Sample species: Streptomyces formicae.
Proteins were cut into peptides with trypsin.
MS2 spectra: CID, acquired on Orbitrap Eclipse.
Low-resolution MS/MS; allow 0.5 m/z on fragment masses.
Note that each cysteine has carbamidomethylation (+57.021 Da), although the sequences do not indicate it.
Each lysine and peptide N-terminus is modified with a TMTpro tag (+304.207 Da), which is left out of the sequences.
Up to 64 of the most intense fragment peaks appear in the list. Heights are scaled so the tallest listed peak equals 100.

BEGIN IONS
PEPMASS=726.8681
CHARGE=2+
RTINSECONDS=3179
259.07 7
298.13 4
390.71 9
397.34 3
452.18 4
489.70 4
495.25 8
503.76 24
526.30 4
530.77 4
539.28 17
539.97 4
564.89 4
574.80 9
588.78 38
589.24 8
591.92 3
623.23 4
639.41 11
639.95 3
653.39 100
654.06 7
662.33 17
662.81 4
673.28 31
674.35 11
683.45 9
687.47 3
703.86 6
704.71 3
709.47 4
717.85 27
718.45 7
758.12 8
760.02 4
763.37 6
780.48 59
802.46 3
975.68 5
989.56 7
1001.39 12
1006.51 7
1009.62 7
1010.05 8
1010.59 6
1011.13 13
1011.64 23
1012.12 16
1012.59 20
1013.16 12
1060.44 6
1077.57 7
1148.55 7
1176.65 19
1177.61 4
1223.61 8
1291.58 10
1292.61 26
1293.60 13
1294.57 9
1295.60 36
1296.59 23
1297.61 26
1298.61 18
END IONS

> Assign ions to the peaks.
673.28 y6, 1001.39 y9, 452.18 b1, 780.48 b4, 1006.51 b6, 503.76 b6++, 1077.57 b7, 539.28 b7++, 1176.65 b8, 588.78 b8++, 653.39 b9++, 259.07 y2-H2O, 763.37 b4-NH3, 989.56 b6-NH3, 1060.44 b7-NH3, 1148.55 a8, 717.85 prec-H2O++, 674.35 y6 iso1, 1177.61 b8 iso1

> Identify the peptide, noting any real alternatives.
FGRDPEAVEE
Confidence: 99%

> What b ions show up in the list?
b1, b4, b6, b7, b8 and b9.

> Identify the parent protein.
tRNA (guanine-N(1)-)-methyltransferase (trmD, A0A291QH08), residues 264 to 273.

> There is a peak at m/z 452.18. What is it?
The peak at m/z 452.18 is assigned to b1, which represents the first residue (F), charge 1+.